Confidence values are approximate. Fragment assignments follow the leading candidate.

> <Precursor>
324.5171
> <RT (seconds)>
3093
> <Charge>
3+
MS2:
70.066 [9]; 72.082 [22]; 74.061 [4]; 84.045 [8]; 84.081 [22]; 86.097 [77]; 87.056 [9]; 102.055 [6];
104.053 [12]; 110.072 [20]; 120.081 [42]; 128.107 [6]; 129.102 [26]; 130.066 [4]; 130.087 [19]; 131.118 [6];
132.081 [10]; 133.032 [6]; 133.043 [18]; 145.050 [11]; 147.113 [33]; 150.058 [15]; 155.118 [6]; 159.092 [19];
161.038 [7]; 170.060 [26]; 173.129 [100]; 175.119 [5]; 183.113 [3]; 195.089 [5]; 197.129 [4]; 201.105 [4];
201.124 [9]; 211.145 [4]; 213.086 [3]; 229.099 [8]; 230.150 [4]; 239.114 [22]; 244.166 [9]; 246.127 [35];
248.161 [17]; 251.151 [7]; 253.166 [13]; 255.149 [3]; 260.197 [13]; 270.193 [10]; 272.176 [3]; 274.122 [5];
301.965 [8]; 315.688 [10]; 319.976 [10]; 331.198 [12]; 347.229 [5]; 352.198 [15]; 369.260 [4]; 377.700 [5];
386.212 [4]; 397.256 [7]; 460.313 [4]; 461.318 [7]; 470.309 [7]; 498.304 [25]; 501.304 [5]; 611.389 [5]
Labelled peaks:
mz,ion
74.061,y1++
84.081,immonium K-NH3
86.097,immonium L/I
110.072,immonium H
129.102,y1-H2O
130.087,y1-NH3
133.043,immonium C(cam)
147.113,y1
173.129,a2
183.113,b2-H2O
201.124,b2
260.197,y2
352.198,internal ITH
377.700,y6-NH3++
386.212,y6++
397.256,y3
498.304,y4
611.389,y5
Putative IDs:
  SLC(+57.02)ITHLK: 0.99
Mass error: +2.6 ppm | Matched intensity: 47% | Bonds covered: 6 of 7 | From protein: DUF19 domain-containing protein (CELE_F54F7.3, Q20790) | Species: Caenorhabditis elegans | Neutral mass: 970.529 Da | Order not shown by the fragments: S1-L2

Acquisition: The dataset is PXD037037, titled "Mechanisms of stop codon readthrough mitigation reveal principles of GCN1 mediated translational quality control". Species listed for the study: Caenorhabditis elegans and Homo sapiens. Proteolysis was carried out with trypsin. Spectra were recorded on Q Exactive HF using HCD fragmentation.